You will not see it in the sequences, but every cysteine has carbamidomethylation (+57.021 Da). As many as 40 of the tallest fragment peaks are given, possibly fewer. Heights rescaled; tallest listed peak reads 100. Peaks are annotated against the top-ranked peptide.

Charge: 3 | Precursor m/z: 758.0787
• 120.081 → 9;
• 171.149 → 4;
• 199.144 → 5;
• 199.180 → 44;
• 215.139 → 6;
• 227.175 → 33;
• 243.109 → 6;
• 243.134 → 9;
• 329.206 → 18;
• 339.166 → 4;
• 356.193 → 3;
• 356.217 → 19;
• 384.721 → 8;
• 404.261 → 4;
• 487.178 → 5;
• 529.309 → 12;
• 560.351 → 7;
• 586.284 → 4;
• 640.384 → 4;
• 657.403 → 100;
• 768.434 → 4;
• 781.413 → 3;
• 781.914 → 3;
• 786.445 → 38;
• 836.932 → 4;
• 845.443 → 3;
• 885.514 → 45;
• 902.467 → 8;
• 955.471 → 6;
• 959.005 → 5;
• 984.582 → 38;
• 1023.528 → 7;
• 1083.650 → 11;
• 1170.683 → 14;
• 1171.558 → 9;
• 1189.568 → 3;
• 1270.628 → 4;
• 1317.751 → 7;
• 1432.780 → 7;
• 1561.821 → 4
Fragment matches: 404.261 (y3 +TRK); 560.351 (y5 +GV); 657.403 (y6 +P); 329.206 (y6²⁺); 786.445 (y7 +E); 885.514 (y8 +V); 984.582 (y9 +V); 1083.650 (y10 +V); 1170.683 (y11 +S); 1317.751 (y12 +F); 1432.780 (y13 +D); 1561.821 (y14 +E); 781.413 (y14²⁺); 845.443 (y15²⁺ +Q); 902.467 (y16²⁺ +N); 959.005 (y17²⁺ +L); 1023.528 (y18²⁺ +E); 227.175 (b2 +IL); 356.217 (b3 +E); 955.471 (b8); 1189.568 (b10 +FS); 768.434 (y7-H2O); 384.721 (y7-H2O²⁺); 836.932 (y15-NH3²⁺); 1171.558 (b10-H2O); 1270.628 (b11-H2O); 199.180 (a2); 171.149 (VV-CO internal); 199.144 (VV internal); 215.139 (LE-CO internal); 243.109 (NQ internal); 243.134 (LE internal); 356.193 (LNQ internal); 487.178 (NQED internal); 120.081 (imm(F)); 781.914 (y14²⁺+i)
First choice: ILELNQEDFSVVVEPGVTRK (secure)
Molecular formula: C101H166N26O33
Theoretical neutral mass: 2271.2111 Da
Precursor mass error: +1.4 ppm
Intensity explained: 96%
Cleavages seen: 15 of 19
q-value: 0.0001
Residues the ladder does not order: G16-V17, T18-K20

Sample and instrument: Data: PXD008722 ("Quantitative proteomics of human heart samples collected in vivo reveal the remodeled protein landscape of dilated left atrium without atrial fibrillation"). Organism(s): Homo sapiens. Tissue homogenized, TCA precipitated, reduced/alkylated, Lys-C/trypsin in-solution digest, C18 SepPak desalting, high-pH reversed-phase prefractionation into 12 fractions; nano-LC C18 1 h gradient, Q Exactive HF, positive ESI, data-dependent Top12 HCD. Sample details: material: right atrium biopsy; clinical group: mitral valve regurgitation; fraction: 10. Protease for the digest: trypsin. Fragmentation by HCD.